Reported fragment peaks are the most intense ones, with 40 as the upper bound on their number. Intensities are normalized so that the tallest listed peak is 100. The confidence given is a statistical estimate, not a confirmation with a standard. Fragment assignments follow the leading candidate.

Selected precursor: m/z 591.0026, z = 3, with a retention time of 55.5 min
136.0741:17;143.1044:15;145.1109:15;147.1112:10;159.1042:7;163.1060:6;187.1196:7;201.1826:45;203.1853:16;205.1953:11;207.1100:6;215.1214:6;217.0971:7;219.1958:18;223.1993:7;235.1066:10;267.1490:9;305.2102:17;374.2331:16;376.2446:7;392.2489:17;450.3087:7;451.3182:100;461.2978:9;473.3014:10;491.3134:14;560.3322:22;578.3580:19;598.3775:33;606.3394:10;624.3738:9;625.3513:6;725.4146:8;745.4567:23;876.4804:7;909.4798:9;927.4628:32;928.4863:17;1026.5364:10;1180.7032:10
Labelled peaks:
* 217.10 = int. SF-H2O
* 235.11 = int. SF
* 305.21 = tag ion
* 392.25 = b_1+
* 451.32 = y_1+
* 473.30 = b_2-H2O+
* 491.31 = b_2+
* 560.33 = b_3-H2O+
* 598.38 = y_2+
* 725.41 = b_4+
* 745.46 = y_3+
* 909.48 = b_6-H2O+
* 927.46 = b_6+
* 1026.54 = b_7+
First choice: (itraq8)-SVSFSDVFFK(itraq8) (0.99)
Error: +2.6 ppm; Share of listed intensity explained: 50%; Cleavages seen: 7 of 9; Protein's organism: Homo sapiens; Precursor neutral mass: 1769.986 Da

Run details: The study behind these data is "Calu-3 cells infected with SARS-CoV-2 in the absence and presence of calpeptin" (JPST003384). organism=Homo sapiens. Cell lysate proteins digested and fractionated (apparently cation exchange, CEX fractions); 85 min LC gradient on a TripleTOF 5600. Conditions of this sample: strain: Calu-3; material: cells. The proteins underwent trypsin digestion. Instrument = TripleTOF 5600.